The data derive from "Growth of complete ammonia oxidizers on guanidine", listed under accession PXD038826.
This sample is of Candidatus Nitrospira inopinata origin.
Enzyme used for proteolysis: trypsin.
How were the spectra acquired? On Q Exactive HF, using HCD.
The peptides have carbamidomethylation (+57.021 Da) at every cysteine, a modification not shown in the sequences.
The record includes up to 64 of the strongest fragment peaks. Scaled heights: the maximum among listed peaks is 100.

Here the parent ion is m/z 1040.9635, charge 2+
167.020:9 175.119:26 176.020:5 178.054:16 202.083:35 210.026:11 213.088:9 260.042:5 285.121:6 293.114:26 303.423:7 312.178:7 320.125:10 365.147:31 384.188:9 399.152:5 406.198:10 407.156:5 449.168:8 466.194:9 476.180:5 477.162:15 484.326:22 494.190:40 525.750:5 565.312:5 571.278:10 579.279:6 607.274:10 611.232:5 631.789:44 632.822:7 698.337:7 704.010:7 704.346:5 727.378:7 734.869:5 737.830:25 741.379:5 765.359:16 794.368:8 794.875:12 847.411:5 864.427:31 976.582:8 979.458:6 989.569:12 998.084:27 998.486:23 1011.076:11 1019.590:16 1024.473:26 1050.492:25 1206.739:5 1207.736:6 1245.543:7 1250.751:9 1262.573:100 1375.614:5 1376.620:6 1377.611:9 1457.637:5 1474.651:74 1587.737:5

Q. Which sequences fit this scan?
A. SNYELPDPDADVGHCVHR
Conf.: 0.99

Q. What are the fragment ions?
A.
y11: 1262.57
y13: 1474.65
y11²⁺: 631.79
b4: 494.19
b2: 202.08
b3: 365.15
y7: 864.43
y1: 175.12
int(YE): 293.11
y13²⁺: 737.83
y9: 1050.49
y6: 765.36
b4-NH3: 477.16
y14²⁺ 13C: 794.88
b5: 607.27
int(YEL): 406.20
y4: 571.28
a4: 466.19
y12: 1377.61
int(PD): 213.09
y14²⁺: 794.37
y2: 312.18
y11-NH3: 1245.54
a5: 579.28
y8: 979.46
int(DPDA): 399.15
y14: 1587.74
b4-H2O: 476.18
y13-NH3: 1457.64
int(PDPDAD): 611.23
int(NYE): 407.16
y9²⁺: 525.75

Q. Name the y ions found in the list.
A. y1, y2, y4, y6, y7, y8, y9, y11, y12, y13 and y14.

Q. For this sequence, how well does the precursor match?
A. The calculated value is m/z 1040.9607, and the resulting error is +2.7 ppm.

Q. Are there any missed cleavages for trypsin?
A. Zero missed sites.